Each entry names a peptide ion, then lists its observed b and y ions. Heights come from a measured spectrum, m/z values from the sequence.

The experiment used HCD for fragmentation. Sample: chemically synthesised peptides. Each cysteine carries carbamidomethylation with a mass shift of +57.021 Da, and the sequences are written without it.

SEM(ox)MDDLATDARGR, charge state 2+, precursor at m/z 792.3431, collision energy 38
* 175.119 -> 49 y1
* 217.082 -> 37 b2
* 232.140 -> 20 y2
* 364.117 -> 16 b3
* 373.699 -> 7 y7++
* 430.241 -> 100 y8++
* 459.279 -> 54 y4
* 487.754 -> 61 y9++
* 545.268 -> 4 y10++
* 610.788 -> 5 y11++
* 746.390 -> 5 y7

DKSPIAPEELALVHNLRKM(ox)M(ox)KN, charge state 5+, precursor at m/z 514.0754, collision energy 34
* 133.061 -> 100 y1
* 214.611 -> 2 b4++
* 244.129 -> 62 b2
* 261.156 -> 15 y2
* 271.153 -> 5 b5++
* 306.671 -> 5 b6++
* 331.161 -> 18 b3
* 355.198 -> 3 b7++
* 401.874 -> 11 y9+++
* 408.191 -> 3 y3
* 428.214 -> 57 b4
* 434.897 -> 4 y10+++
* 472.592 -> 5 y11+++
* 476.757 -> 3 y7++
* 533.778 -> 13 y8++
* 533.966 -> 8 y13+++
* 541.298 -> 72 b5
* 576.301 -> 6 b11++
* 576.980 -> 5 y14+++
* 602.308 -> 36 y9++
* 612.335 -> 35 b6
* 619.994 -> 6 y15+++
* 651.842 -> 17 y10++
* 652.345 -> 58 y16+++
* 671.381 -> 7 b18+++
* 708.384 -> 15 y11++
* 709.388 -> 5 b7
* 743.903 -> 22 y12++
* 800.445 -> 17 y13++
* 864.966 -> 13 y14++
* 929.487 -> 10 y15++

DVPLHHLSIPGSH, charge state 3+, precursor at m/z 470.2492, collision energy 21
* 156.077 -> 4 y1
* 199.095 -> 2 y4++
* 215.103 -> 13 b2
* 243.109 -> 1 y2
* 300.130 -> 1 y3
* 312.155 -> 1 b3
* 355.695 -> 1 y7++
* 397.183 -> 14 y4
* 406.724 -> 1 b7++
* 424.225 -> 1 y8++
* 425.239 -> 1 b4
* 450.240 -> 2 b8++
* 492.754 -> 5 y9++
* 506.782 -> 1 b9++
* 510.267 -> 1 y5
* 549.296 -> 3 y10++
* 562.298 -> 1 b5
* 597.299 -> 3 y6
* 597.823 -> 100 y11++
* 627.336 -> 1 b12++
* 699.357 -> 1 b6
* 710.383 -> 1 y7
* 847.442 -> 1 y8
* 899.473 -> 1 b8

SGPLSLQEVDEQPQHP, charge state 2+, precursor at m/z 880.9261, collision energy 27
* 116.071 -> 2 y1
* 242.114 -> 41 b3
* 253.130 -> 21 y2
* 355.198 -> 22 b4
* 381.188 -> 4 y3
* 442.230 -> 25 b5
* 478.241 -> 100 y4
* 555.314 -> 18 b6
* 603.773 -> 1 y10++
* 606.299 -> 11 y5
* 683.372 -> 16 b7
* 735.342 -> 19 y6
* 760.373 -> 2 y13++
* 808.899 -> 42 y14++
* 812.415 -> 19 b8
* 823.394 -> 15 b15++
* 837.410 -> 4 y15++
* 850.369 -> 48 y7
* 911.483 -> 20 b9
* 949.437 -> 40 y8
* 1026.510 -> 9 b10
* 1078.480 -> 51 y9
* 1155.553 -> 9 b11
* 1206.539 -> 49 y10
* 1283.611 -> 18 b12
* 1319.623 -> 34 y11
* 1406.655 -> 40 y12
* 1508.723 -> 2 b14
* 1519.739 -> 4 y13

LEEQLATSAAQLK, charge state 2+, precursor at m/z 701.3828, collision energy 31
* 147.113 -> 5 y1
* 243.134 -> 50 b2
* 260.197 -> 9 y2
* 359.708 -> 1 y7++
* 372.177 -> 16 b3
* 388.255 -> 8 y3
* 459.293 -> 13 y4
* 500.235 -> 20 b4
* 515.798 -> 1 y10++
* 530.330 -> 12 y5
* 580.320 -> 1 y11++
* 613.319 -> 8 b5
* 617.362 -> 30 y6
* 684.356 -> 3 b6
* 718.409 -> 62 y7
* 785.404 -> 1 b7
* 789.446 -> 100 y8
* 872.436 -> 1 b8
* 902.531 -> 50 y9
* 943.473 -> 1 b9
* 1030.589 -> 15 y10
* 1159.632 -> 19 y11
* 1288.674 -> 2 y12

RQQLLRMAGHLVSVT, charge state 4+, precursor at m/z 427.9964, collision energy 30
* 110.071 -> 10 immonium H
* 120.066 -> 33 y1
* 397.889 -> 28 b10+++
* 413.226 -> 2 b3
* 435.584 -> 10 b11+++
* 468.607 -> 4 b12+++
* 497.617 -> 14 b13+++
* 527.801 -> 20 b9++
* 596.330 -> 100 b10++
* 652.872 -> 16 b11++
* 702.406 -> 3 b12++
* 745.922 -> 2 b13++

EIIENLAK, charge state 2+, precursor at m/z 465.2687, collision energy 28
* 147.113 -> 9 y1
* 218.150 -> 15 y2
* 243.134 -> 23 b2
* 331.234 -> 8 y3
* 344.205 -> 48 y6++
* 356.218 -> 1 b3
* 400.747 -> 2 y7++
* 445.277 -> 34 y4
* 574.320 -> 100 y5
* 687.404 -> 98 y6
* 800.488 -> 2 y7